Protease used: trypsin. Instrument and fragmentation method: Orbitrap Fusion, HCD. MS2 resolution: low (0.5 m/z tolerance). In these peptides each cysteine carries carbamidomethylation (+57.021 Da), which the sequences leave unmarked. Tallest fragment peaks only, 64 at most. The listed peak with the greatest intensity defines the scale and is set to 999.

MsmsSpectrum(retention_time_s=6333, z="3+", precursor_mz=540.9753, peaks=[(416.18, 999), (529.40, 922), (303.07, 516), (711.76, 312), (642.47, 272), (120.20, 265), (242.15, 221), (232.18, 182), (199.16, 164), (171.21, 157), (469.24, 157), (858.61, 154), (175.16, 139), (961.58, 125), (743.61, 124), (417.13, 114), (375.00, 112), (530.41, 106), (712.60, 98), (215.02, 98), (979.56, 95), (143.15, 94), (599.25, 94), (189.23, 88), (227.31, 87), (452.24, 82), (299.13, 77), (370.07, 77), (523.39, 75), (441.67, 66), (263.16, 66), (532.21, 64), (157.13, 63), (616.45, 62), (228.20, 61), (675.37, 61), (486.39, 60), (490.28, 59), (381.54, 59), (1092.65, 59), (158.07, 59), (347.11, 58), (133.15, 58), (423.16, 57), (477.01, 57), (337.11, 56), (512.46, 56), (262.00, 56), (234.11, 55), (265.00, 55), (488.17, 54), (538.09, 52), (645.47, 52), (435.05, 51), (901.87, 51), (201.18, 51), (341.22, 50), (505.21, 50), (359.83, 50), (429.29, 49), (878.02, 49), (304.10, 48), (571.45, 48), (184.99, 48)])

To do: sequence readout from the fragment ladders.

A neutral mass of 1619.904 Da follows from the precursor at m/z 540.9753 with charge 3+.

Take water plus a proton (19.018) as the start and read the y series from the C-terminus:
y1 175.16: +156.14 = R
y2 232.18: +57.02 = G
y3 303.07: +70.89 = A
y4 416.18: +113.11 = L/I
y5 529.40: +113.22 = L/I
y6 642.47: +113.07 = L/I
y7 743.61: +101.14 = T
y8 858.61: +115.00 = D
Subtracting the last y ion from MH+: 762.30 = an unread stretch

We read the b series from the N-terminus, starting from a proton (1.007):
b2 171.21: +170.20 = a gap that fits A + V, or G + L/I (order open)
b3 242.15: +70.94 = A
b5 469.24: +227.09 = a gap that fits A + R, or K/Q + V, or L/I + N (order open)
b6 616.45: +147.21 = F
b 979.56: +363.11 = an unread stretch
b 1092.65: +113.09 = L/I

From b 616.45, y 858.61 and the neutral mass: 146.86 = F

Together the steps give (170.20 Da)A(227.09 Da)FFDTLLLAGR, with each open stretch written as its mass. Any L could be I.

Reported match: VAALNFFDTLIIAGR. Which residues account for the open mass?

170.20: VA, 170.106 by calculation
227.09: LN, 227.127 by calculation
Calculated mass 1619.904 Da; observed 1619.904 Da.

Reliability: 0.99
Explained peaks: 175.16 y1, 232.18 y2, 303.07 y3, 416.18 y4, 529.40 y5, 642.47 y6, 743.61 y7, 858.61 y8, 171.21 b2, 242.15 b3, 469.24 b5, 616.45 b6, 979.56 b9, 490.28 b9(2+), 1092.65 b10, 157.13 y1-H2O, 512.46 y5-NH3, 452.24 b5-NH3, 961.58 b9-H2O, 143.15 a2, 120.20 imm. F, 417.13 y4 M+1, 530.41 y5 M+1